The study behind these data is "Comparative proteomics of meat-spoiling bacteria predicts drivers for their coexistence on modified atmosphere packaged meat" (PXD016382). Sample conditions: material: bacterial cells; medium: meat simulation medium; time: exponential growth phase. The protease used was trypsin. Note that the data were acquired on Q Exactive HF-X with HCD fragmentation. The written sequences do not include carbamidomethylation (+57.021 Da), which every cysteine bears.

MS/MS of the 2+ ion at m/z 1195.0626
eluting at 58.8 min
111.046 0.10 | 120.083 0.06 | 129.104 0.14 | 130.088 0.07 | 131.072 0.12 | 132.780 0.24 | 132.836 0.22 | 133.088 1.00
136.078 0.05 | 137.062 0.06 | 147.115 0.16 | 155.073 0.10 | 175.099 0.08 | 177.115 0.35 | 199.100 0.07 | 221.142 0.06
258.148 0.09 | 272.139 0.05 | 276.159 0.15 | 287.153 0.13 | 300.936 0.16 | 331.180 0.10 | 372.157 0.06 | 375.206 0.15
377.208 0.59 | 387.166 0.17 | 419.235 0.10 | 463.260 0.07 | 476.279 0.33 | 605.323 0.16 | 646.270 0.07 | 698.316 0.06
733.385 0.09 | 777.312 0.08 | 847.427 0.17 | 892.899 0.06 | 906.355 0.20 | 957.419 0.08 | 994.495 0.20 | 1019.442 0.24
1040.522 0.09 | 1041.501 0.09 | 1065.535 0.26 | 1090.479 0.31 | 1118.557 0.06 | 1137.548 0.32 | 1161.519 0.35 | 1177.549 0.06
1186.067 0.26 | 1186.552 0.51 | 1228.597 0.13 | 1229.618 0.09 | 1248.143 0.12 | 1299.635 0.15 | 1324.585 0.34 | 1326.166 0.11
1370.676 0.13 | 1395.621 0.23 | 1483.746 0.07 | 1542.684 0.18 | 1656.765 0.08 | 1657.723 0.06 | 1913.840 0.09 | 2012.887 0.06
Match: DRDQMMELAAYAFNQEVTEK, 99%
Modified residues: none
Bond coverage: 18 of 19
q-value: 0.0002
Measured neutral mass: 2388.111 Da
Order not shown by the fragments: Q4-M5
Peak annotations:
120.083	Imm-F
129.104	y1-H2O
130.088	y1-NH3
136.078	Imm-Y
147.115	y1
258.148	y2-H2O
272.139	b2
276.159	y2
372.157	int(NQE)
377.208	y3
387.166	b3
419.235	int(LAAY)
476.279	y4
605.323	y5
646.270	b5
698.316	b12^2
733.385	y6
777.312	b6
847.427	y7
892.899	b15^2
906.355	b7
957.419	b16^2
994.495	y8
1019.442	b8
1065.535	y9
1090.479	b9
1137.548	y19^2
1161.519	b10
1186.552	prec-NH3^2
1228.597	y10
1299.635	y11
1324.585	b11
1370.676	y12
1395.621	b12
1542.684	b13
1913.840	b16